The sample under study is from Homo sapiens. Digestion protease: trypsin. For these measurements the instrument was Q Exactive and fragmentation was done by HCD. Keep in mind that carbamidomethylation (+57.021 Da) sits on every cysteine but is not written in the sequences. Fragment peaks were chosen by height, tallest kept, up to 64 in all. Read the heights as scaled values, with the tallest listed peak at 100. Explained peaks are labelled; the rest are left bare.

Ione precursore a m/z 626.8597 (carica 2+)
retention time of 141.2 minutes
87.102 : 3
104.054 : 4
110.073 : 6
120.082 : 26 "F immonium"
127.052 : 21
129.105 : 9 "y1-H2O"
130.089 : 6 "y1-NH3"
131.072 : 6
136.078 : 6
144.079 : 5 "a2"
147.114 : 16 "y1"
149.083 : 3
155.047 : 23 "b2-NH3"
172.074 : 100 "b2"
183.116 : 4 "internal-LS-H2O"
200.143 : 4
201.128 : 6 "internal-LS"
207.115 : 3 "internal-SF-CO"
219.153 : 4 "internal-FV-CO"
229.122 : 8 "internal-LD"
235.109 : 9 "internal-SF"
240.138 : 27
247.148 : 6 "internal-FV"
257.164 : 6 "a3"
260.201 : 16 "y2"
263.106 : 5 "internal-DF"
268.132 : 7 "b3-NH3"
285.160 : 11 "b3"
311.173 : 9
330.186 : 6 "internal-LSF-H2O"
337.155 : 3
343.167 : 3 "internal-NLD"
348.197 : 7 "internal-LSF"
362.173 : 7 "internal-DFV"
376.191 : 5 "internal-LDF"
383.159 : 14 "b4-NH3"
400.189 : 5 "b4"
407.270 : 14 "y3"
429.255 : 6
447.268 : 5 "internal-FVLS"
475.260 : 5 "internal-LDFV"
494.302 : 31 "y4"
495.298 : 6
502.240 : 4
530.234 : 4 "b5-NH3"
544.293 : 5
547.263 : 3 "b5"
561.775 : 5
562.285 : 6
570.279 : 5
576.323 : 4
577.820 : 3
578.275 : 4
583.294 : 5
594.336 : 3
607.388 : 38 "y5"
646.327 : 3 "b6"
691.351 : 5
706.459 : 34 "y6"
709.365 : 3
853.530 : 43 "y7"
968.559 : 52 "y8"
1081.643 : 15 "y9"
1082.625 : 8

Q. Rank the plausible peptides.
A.
  GNLDFVLSFLK (99%)

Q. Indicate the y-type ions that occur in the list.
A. y1, y2, y3, y4, y5, y6, y7, y8 and y9.

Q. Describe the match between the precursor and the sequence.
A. The calculated m/z comes out at 626.8504, for an error of +14.8 ppm.